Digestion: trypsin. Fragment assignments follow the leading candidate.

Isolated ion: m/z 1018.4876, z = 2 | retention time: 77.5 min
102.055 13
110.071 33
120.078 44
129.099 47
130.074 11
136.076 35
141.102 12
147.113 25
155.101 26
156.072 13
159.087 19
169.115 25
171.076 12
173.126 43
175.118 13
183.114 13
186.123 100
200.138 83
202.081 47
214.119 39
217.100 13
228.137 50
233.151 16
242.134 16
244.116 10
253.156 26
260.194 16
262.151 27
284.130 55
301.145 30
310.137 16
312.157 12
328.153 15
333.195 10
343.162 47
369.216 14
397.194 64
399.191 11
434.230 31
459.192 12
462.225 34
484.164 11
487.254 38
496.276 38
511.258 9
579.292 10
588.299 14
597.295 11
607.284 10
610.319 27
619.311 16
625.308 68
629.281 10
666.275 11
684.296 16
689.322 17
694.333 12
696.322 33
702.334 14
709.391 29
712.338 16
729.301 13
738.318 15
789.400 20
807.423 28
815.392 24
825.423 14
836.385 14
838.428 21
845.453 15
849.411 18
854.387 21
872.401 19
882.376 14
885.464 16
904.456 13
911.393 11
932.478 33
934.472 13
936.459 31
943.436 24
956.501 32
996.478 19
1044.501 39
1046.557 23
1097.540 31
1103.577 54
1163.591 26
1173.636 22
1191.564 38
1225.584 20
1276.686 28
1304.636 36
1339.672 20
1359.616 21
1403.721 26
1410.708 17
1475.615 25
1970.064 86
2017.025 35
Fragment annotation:
147.113,y1+ +K
487.254,y4+ +PNE
588.299,y5+ +T
702.334,y6+ +N
849.411,y7+ +F
996.478,y8+ +F
1225.584,y10+ +QT
186.123,b2+ +GK
872.401,b15-NH3++
102.055,Imm-E
120.078,Imm-F
136.076,Imm-Y
Best match: GKDYYALQTFFNTPNEK 95%
Molecular formula: C94H134N22O29
Calculated monoisotopic mass: 2034.9687 Da
Error: -4.0 ppm
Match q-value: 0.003
Residues the ladder does not order: G1-K2, D3-L7, Q8-T9, P14-E16